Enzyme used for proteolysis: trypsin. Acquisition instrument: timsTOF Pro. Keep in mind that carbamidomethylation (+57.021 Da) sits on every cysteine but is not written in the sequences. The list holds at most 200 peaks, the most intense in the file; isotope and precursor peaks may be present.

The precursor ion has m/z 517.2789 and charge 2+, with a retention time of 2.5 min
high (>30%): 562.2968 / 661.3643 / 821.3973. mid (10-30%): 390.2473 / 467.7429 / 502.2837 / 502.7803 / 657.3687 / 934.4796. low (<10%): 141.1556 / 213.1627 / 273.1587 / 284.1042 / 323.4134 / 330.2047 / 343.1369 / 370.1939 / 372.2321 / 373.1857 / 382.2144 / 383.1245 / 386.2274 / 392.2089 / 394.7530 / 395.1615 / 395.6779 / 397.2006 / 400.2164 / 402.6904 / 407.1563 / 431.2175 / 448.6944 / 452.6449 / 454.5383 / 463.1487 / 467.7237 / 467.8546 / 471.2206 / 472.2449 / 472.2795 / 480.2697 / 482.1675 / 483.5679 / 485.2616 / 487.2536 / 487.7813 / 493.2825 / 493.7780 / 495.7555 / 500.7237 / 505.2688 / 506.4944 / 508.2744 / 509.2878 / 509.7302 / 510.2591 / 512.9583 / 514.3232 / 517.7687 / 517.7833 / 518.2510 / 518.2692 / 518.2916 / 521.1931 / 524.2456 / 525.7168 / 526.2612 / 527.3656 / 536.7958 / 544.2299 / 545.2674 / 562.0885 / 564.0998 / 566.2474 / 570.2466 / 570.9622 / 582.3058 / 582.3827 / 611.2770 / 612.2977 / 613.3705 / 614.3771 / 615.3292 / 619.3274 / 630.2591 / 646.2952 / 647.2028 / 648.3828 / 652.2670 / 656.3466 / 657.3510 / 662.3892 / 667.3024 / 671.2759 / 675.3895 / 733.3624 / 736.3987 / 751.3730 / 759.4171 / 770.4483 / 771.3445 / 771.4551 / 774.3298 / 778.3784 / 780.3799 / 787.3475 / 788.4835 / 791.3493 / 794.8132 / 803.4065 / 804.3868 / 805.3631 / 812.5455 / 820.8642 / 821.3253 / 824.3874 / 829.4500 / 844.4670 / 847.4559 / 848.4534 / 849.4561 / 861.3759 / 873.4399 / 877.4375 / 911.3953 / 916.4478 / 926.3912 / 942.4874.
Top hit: VICVGDKSR
Match probability: 0.99
Alternative assignments: none
Modifications: only the fixed ones
Calculated monoisotopic mass: 1032.5386 Da
Precursor error: +4.5 ppm
Intensity explained: 36%
Bonds covered: 6 of 8
Measured neutral mass: 1032.543 Da
Peak identities: 390.2473 is y3 | 505.2688 is y4 | 562.2968 is y5 | 661.3643 is y6 | 821.3973 is y7 | 934.4796 is y8 | 467.7429 is y8^2 | 213.1627 is b2 | 373.1857 is b3 | 372.2321 is y3-H2O | 545.2674 is y5-NH3 | 402.6904 is y7-NH3^2 | 508.2744 is p-H2O^2